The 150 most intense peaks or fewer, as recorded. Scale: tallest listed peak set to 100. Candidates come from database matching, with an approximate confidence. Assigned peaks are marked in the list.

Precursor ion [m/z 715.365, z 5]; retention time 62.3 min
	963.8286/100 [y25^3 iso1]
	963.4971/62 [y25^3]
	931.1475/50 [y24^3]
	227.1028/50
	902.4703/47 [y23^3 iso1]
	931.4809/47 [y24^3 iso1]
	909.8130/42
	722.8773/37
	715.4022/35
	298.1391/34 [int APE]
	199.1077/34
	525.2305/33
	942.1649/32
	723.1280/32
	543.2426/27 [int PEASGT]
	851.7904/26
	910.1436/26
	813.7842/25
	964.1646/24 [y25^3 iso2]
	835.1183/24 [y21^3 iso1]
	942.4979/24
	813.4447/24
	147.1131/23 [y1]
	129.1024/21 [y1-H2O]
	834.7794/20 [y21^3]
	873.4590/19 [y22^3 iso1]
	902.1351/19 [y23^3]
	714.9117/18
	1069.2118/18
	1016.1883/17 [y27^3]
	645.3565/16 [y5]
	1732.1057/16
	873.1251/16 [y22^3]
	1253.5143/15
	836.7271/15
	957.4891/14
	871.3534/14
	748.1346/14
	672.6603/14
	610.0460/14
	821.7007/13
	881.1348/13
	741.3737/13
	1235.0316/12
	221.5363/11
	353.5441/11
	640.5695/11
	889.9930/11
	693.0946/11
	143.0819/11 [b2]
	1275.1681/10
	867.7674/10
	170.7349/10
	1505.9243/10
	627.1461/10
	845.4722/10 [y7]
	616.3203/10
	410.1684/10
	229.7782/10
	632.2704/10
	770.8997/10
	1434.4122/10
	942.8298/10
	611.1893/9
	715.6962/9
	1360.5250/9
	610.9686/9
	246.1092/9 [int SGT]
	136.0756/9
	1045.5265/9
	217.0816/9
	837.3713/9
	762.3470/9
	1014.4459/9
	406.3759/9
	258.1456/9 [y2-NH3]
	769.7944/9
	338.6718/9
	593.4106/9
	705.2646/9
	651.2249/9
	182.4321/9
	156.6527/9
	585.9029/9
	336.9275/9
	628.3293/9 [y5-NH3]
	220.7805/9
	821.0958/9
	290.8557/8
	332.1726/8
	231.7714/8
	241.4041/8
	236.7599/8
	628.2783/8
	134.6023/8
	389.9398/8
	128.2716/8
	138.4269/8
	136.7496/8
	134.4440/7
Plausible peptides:
- AAPEASGTPSSDAVSRLEEEM[Oxidation]RKLQATVQELQK | 90%
Modifications: oxidation on M21
Molecular formula: C148H250N44O56S
Calculated monoisotopic mass: 3571.7788 Da
Protein's organism: Homo sapiens

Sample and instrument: Organism: Homo sapiens. The enzyme used for digestion was trypsin. Fragmentation = HCD.